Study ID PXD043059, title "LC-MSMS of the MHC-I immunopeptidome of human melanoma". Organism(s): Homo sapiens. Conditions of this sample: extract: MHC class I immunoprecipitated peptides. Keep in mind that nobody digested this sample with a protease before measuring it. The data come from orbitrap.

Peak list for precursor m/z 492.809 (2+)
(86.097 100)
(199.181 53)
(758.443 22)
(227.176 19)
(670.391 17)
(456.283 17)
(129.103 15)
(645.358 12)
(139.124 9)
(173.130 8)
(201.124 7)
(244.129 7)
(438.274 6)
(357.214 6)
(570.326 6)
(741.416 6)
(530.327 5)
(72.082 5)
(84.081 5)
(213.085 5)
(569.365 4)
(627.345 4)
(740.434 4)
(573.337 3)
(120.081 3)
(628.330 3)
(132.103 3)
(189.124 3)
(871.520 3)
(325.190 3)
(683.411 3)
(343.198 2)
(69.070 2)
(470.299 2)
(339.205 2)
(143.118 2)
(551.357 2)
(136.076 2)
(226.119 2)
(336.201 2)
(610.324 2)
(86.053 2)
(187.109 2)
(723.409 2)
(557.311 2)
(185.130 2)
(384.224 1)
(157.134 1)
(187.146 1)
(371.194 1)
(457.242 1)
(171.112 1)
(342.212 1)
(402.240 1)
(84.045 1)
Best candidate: ILLDKVNGL
Posterior probability: 0.99
Modified residues: none
Formula: C45H81N11O13
Calculated monoisotopic mass: 983.6015 Da
Matched intensity: 71%
Bond coverage: 7 of 8
Species: Homo sapiens
Observed mass: 983.603 Da
Order not fixed by the main ion series: V6-N7
Peak labels: 72.082 immonium V | 84.081 immonium K-NH3 | 86.097 immonium L/I | 132.103 y1+ | 171.112 y2-H2O+ | 189.124 y2+ | 199.181 a2+ | 227.176 b2+ | 244.129 internal DK | 342.212 internal KVN | 343.198 internal DKV | 357.214 internal LDK | 384.224 y4-H2O+ | 402.240 y4+ | 456.283 internal LDKV | 457.242 internal DKVN | 470.299 internal LLDK | 530.327 y5+ | 627.345 y6-H2O+ | 628.330 y6-NH3+ | 645.358 y6+ | 740.434 y7-H2O+ | 741.416 y7-NH3+ | 758.443 y7+ | 871.520 y8+